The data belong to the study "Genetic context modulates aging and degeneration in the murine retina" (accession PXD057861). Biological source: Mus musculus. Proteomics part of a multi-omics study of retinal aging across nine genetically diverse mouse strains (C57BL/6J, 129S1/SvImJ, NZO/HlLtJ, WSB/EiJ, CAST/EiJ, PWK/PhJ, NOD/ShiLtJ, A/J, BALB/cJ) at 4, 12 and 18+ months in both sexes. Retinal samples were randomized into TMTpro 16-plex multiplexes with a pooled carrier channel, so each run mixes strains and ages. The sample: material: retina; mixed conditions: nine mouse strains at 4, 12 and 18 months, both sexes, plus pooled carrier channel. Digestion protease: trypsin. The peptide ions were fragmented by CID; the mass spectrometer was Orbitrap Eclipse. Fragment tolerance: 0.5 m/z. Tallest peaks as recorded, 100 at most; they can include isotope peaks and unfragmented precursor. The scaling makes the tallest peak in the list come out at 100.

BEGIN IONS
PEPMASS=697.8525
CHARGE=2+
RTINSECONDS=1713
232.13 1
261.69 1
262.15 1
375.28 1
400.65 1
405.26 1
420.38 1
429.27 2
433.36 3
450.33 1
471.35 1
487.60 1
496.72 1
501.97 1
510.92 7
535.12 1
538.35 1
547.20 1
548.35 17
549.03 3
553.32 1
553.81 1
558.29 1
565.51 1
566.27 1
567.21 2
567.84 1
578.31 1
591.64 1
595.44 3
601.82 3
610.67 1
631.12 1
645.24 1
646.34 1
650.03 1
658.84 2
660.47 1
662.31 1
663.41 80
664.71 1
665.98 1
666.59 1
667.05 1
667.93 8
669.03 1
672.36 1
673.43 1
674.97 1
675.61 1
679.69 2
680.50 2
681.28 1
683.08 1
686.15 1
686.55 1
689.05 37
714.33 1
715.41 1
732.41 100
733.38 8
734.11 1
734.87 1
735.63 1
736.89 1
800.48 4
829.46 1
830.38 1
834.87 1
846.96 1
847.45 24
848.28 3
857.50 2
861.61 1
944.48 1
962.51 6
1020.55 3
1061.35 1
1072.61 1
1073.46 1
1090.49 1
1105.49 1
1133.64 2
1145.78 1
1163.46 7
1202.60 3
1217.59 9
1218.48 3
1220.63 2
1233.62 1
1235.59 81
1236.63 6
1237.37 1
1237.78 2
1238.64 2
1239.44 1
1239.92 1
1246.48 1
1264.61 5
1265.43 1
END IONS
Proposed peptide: [TMTpro]-QDDHGYISR
Confidence: almost certain, 99%
Modified residues: a TMTpro tag on the N-terminus
Monoisotopic mass: 1393.6911 Da
Precursor mass error: -0.5 ppm
Bonds covered: 5 of 8
From protein: Alpha-crystallin A chain (Cryaa, P24622)
Protein positions: 127-135
Measured neutral mass: 1393.690 Da
Order not fixed by the main ion series: G5-Y6, I7-R9
Identified fragments: 433.36 is b1, 510.92 is b6++, 548.35 is b2, 595.44 is y5, 663.41 is b3, 689.05 is precursor-H2O++, 732.41 is y6, 733.38 is y6 M+1, 800.48 is b4, 847.45 is y7, 848.28 is y7 M+1, 962.51 is y8, 1020.55 is b6, 1202.60 is b8-H2O